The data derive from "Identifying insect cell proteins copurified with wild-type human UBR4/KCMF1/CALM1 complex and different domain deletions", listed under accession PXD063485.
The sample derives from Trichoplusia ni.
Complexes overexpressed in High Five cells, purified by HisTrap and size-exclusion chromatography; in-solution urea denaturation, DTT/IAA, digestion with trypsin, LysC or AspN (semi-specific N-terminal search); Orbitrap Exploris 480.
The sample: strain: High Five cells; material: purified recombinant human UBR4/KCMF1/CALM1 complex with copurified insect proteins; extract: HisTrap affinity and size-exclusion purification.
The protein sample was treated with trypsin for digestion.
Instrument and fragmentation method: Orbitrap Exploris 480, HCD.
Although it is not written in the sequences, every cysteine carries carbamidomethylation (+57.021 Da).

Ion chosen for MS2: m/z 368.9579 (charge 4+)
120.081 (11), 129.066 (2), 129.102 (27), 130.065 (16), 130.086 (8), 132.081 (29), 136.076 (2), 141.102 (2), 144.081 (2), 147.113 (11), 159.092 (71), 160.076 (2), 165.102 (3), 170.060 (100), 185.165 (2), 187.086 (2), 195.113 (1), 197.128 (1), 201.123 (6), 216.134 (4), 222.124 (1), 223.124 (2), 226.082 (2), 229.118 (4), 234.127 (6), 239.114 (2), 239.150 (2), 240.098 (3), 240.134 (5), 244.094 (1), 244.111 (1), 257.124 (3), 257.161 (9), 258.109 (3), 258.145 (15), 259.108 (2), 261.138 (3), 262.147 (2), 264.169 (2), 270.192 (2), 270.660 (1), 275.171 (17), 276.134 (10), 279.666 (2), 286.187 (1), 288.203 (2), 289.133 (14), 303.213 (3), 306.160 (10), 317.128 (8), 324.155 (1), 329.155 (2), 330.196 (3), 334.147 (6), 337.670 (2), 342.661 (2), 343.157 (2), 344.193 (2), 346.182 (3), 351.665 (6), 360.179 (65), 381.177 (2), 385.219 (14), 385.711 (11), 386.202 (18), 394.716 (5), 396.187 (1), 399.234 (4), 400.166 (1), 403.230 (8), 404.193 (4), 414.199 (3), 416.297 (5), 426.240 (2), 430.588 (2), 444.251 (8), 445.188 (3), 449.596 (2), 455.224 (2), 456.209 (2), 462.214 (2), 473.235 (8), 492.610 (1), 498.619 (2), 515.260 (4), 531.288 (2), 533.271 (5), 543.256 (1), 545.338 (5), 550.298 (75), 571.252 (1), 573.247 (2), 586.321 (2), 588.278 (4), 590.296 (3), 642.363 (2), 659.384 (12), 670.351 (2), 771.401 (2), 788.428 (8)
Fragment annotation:
- y(1), 147.113
- y(2), 303.213
- y(3), 416.297
- y(4), 545.338
- y(5), 659.384
- y(5)++, 330.196
- y(6), 788.428
- y(6)++, 394.716
- y(7)++, 444.251
- b(2), 216.134
- b(3), 344.193
- b(4), 473.235
- b(5), 586.321
- y(1)-H2O, 129.102
- y(1)-NH3, 130.086
- y(2)-NH3, 286.187
- y(4)-H2O++, 264.169
- y(5)-NH3, 642.363
- y(6)-NH3, 771.401
- y(6)-H2O++, 385.711
- y(6)-NH3++, 386.202
- b(4)-H2O, 455.224
- b(4)-NH3, 456.209
Candidate sequences:
1) SKQELVENEIRK (0.99)
Calculated monoisotopic mass: 1471.7995 Da
Mass error: +2.1 ppm
Intensity explained: 19%
Observed mass: 1471.802 Da
Residues whose order the peaks leave open: S1-K2